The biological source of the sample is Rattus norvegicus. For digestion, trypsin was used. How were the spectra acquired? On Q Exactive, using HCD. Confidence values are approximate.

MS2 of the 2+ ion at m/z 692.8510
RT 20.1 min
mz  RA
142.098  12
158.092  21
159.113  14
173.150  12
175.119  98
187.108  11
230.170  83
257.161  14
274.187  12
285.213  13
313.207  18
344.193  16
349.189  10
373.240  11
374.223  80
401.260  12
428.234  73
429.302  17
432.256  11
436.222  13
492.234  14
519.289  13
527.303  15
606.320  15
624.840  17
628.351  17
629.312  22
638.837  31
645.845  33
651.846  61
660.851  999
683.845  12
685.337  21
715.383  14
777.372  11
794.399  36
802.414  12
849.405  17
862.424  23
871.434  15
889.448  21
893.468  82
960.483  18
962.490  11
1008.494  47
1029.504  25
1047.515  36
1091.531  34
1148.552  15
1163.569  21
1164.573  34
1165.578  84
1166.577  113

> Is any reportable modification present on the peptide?
Yes; a TMT 6/10/11-plex tag on the N-terminus and oxidation on M1.

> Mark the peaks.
{"175.119": "y1", "274.187": "y2", "432.256": "y4", "519.289": "y5", "606.320": "y6", "794.399": "y8", "893.468": "y9", "1008.494": "y10", "492.234": "b2", "158.092": "y1-NH3", "257.161": "y2-NH3", "344.193": "y3-NH3", "777.372": "y8-NH3", "428.234": "b2-CH4SO", "527.303": "b3-CH4SO", "628.351": "b4-CH4SO", "715.383": "b5-CH4SO", "802.414": "b6-CH4SO", "889.448": "b7-CH4SO", "960.483": "b8-CH4SO", "1047.515": "b9-CH4SO", "660.851": "p-CH4SO^2+", "683.845": "p-H2O^2+", "230.170": "whole tag"}

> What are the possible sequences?
[+229.1629]-M[+15.9949]DVTSSSASVR
Est. probability: 99%

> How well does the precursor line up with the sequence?
With a calculated m/z of 692.8506, the error comes to +0.6 ppm.

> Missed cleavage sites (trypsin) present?
It has none.

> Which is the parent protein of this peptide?
Aldo-keto reductase family 7 member A3 (Akr7a3, P38918), residues 19 to 29.

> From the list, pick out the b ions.
b2.